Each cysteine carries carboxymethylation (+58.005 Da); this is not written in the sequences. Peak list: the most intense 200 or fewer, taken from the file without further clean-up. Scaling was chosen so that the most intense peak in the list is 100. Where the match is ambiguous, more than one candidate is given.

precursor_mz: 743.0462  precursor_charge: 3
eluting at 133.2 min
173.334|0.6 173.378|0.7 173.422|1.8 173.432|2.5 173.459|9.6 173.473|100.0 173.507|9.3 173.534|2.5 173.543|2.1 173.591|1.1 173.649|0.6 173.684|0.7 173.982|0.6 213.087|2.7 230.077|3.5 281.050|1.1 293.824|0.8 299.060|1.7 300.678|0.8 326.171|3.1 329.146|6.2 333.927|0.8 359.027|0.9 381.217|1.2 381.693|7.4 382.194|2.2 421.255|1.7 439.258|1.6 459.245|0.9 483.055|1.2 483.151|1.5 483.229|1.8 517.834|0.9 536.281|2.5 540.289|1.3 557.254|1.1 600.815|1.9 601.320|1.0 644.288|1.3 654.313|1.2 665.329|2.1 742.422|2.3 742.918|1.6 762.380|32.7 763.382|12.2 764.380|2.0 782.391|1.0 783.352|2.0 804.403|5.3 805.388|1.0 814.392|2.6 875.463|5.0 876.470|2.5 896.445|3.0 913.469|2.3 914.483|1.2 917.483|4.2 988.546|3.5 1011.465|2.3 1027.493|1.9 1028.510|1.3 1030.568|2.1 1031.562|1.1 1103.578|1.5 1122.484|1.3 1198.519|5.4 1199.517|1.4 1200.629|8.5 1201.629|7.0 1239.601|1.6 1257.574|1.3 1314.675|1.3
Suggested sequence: NDVLDSLGVNPDLLPEDFVR, probability 0.99
Modified residues: none
Share of listed intensity explained: 40%
Backbone bonds with an ion: 14 of 19
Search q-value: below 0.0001
Taxon: Sus scrofa
Neutral mass: 2226.117 Da
Residues the ladder does not order: N1-D2, L4-D5, L7-G8, F18-R20
Fragment assignments:
| m/z | ion |
|---|---|
| 421.255 | y(3) |
| 536.281 | y(4) |
| 665.329 | y(5) |
| 762.380 | y(6) |
| 381.693 | y(6)++ |
| 875.463 | y(7) |
| 988.546 | y(8) |
| 1103.578 | y(9) |
| 1200.629 | y(10) |
| 600.815 | y(10)++ |
| 1314.675 | y(11) |
| 230.077 | b(2) |
| 329.146 | b(3) |
| 557.254 | b(5) |
| 644.288 | b(6) |
| 814.392 | b(8) |
| 913.469 | b(9) |
| 1027.493 | b(10) |
| 1239.601 | b(12) |
| 896.445 | b(9)-NH3 |
| 326.171 | PDL internal |
| 439.258 | PDLL internal |
| 382.194 | y(6)++ 13C |
| 601.320 | y(10)++ 13C |
| 763.382 | y(6) 13C |
| 764.380 | y(6) 13C2 |
| 876.470 | y(7) 13C |
| 1201.629 | y(10) 13C |

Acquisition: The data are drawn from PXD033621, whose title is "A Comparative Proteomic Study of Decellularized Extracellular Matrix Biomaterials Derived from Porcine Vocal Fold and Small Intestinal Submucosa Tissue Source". This sample is of Sus scrofa origin. Recorded for this sample: material: vocal fold; treatment: decellularized. The digesting enzyme was trypsin. The experiment used Orbitrap Fusion as its mass spectrometer.